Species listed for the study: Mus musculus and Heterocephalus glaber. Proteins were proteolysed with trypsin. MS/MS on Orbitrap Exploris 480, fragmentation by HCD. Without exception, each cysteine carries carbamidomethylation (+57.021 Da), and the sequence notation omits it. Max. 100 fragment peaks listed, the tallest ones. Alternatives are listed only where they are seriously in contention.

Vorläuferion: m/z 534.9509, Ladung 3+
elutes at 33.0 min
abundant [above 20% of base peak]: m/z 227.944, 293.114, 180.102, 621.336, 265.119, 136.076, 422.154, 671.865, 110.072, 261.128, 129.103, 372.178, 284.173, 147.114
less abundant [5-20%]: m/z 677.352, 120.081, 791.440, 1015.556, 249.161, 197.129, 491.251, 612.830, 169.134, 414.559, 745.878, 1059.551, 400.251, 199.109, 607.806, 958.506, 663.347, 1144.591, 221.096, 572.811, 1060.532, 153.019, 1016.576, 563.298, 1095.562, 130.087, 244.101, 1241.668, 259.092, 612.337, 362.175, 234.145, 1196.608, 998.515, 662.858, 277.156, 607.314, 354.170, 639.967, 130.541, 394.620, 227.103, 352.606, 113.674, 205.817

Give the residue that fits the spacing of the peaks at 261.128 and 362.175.
They sit 101.047 apart, and that matches threonine (T) (residue mass 101.048).

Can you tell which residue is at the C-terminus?
K (lysine).

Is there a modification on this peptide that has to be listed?
Yes (oxidation on M2).

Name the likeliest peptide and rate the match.
LM(ox)TPESEIRFVHK
Estimated probability: 0.99

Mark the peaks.
110.072  imm. H
120.081  imm. F
129.103  y1-18
130.087  y1-17
147.114  y1
197.129  b2-64
261.128  b2
284.173  y2
362.175  b3
400.251  y6(2+)
414.559  y10(3+)
572.811  y9(2+)
612.337  y10-18(2+)
612.830  y10-17(2+)
621.336  y10(2+)
662.858  y11-18(2+)
663.347  y11-17(2+)
671.865  y11(2+)
1241.668  y10